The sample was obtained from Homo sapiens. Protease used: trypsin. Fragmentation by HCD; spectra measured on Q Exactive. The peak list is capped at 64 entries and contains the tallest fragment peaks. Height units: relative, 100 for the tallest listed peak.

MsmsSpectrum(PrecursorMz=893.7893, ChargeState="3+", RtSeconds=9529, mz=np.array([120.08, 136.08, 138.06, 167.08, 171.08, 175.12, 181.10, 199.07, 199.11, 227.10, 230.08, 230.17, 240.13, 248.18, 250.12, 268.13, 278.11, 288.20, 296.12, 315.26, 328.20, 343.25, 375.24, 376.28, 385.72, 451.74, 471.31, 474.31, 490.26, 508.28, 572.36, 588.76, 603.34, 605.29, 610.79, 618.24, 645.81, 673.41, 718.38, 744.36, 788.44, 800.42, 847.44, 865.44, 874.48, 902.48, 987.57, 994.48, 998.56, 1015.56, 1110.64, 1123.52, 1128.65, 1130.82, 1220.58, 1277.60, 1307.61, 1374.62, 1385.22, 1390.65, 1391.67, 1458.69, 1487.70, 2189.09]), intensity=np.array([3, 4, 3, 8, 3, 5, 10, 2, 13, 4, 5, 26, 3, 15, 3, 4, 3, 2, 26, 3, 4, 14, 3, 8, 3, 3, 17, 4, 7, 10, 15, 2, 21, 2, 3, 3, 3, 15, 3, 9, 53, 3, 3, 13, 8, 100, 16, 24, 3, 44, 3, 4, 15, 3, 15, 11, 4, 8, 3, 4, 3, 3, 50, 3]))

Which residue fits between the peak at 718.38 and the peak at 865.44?
It works out to 147.06, which fits phenylalanine (F) (residue mass 147.07).

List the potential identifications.
[+229.1629]-LQTTDNLLPM[+15.9949]SPEEFDEVSRI
Probability correct: 0.85
Alternative assignments: [+229.1629]-LQTTDNLLP[+15.9949]MSPEEFDEVSRI 0.05
Localization is not certain.

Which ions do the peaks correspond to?
immonium F 120.08 | internal PE-CO 199.11 | internal PE 227.10 | internal DN 230.08 | whole tag 230.17 | y2 288.20 | a1 315.26 | b1 343.25 | y3 375.24 | b2 471.31 | y4 474.31 | b3 572.36 | y5 603.34 | y10++ 610.79 | internal PEEFD 618.24 | b4 673.41 | y6 718.38 | b5 788.44 | y7-H2O 847.44 | y7 865.44 | a6 874.48 | b6 902.48 | a7 987.57 | y8 994.48 | b7 1015.56 | b8-H2O 1110.64 | y9 1123.52 | b8 1128.65 | y10 1220.58 | y11 1307.61 | y12-CH4SO 1390.65 | y13-CH4SO 1487.70

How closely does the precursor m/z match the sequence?
From the calculated m/z, 893.7843, an error of +5.5 ppm follows.